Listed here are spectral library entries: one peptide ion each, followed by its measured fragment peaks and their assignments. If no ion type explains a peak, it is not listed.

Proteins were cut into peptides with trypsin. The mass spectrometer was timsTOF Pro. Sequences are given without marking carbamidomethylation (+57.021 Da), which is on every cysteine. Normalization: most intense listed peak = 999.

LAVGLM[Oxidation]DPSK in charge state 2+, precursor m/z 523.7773
234.149 67 y2+
297.136 53 y5++
331.198 120 y3+
341.216 57 b4+
345.165 82 y6-NH3++
431.717 106 y8++
446.226 159 y4+
593.255 341 y5+
642.350 47 y6-CH4SO+
706.338 287 y6+
763.361 999 y7+
798.430 235 y8-CH4SO+
845.416 19 y8-NH3+
862.434 803 y8+
933.475 430 y9+
Conf.: 0.99

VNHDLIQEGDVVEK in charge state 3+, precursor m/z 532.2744
276.154 148 y2+
375.222 143 y3+
466.206 675 b4+
474.290 300 y4+
480.220 326 internal-NHDL
508.767 125 y9++
579.287 911 b5+
646.341 999 y6+
675.339 146 b6-NH3+
692.371 663 b6+
775.375 808 y7+
820.426 398 b7+
886.408 707 y8-NH3+
903.438 424 y8+
Conf.: 0.99

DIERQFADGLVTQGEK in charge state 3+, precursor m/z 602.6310
321.665 111 b5++
461.225 198 y4+
562.280 420 y5+
614.319 130 a5+
642.314 121 b5+
644.328 92 y6-NH3+
661.348 562 y6+
724.869 139 y13++
774.441 245 y7+
831.455 589 y8+
946.479 165 y9+
975.445 294 b8+
1000.505 100 y10-NH3+
1014.461 69 b9-H2O+
1032.471 543 b9+
1127.555 83 b10-H2O+
1145.555 373 b10+
1559.762 384 y14-H2O+
1577.764 999 y14+
Conf.: 0.99

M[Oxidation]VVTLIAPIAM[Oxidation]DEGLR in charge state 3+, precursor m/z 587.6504
219.111 70 a2+
346.179 202 b3+
429.214 131 b4-H2O+
474.263 105 y4+
542.296 112 b5-H2O+
544.237 71 internal-PIAM[Oxidation]D
560.308 155 b5+
589.291 273 y5+
673.391 247 b6+
726.419 78 b7-H2O+
736.331 296 y6+
743.358 775 y7-CH4SO+
744.416 155 b7+
807.353 882 y7+
920.441 511 y8+
953.498 366 y9-CH4SO+
1017.493 999 y9+
1024.533 115 y10-CH4SO+
1088.532 74 y10+
1201.602 77 y11+
Conf.: 0.99